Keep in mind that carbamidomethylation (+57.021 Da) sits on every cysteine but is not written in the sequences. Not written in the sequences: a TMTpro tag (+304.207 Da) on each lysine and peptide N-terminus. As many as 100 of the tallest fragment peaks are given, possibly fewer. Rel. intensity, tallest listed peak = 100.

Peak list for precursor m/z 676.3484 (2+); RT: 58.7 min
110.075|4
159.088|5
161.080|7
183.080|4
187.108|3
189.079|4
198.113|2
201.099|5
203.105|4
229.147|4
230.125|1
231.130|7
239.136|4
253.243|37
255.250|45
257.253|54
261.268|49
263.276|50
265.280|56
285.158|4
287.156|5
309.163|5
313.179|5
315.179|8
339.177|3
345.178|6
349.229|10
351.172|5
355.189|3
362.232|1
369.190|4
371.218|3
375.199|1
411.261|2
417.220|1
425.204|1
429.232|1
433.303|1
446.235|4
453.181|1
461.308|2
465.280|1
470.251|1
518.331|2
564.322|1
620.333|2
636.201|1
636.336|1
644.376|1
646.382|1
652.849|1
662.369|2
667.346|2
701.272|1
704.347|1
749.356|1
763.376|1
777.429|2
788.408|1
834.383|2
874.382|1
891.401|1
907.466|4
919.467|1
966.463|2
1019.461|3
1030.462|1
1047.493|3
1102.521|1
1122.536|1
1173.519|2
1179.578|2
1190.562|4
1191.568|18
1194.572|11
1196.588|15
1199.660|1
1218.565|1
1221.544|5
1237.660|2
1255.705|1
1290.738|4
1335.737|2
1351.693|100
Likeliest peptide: GVGAGMEAAER
Match confidence: 90%
PTMs: only the fixed ones
Chemical formula: C49[13C]7H95N15[15N]2O19S
Precursor error: -4.7 ppm
Explained intensity: 19%
Stretches of unproven order: A4-G5, A9-R11
Fragment ions: b1 at 362.232 | y3 at 375.199 | a2 at 433.303 | y4 at 446.235 | b2 at 461.308 | b3 at 518.331 | b5 at 646.382 | prec-18^2 at 667.346 | b6 at 777.429 | y8 at 834.383 | y9-17 at 874.382 | y9 at 891.401 | prec at 1351.693

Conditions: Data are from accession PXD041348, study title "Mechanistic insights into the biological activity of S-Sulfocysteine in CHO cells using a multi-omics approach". Material from Cricetulus griseus was analysed. Conditions of this sample: run type: fraction series; strain: CHO-K1 GS; material: cells; extract: tryptic peptides, high pH reversed-phase fraction; fraction: fraction 1. Proteolysis: trypsin. Which instrument? timsTOF Pro.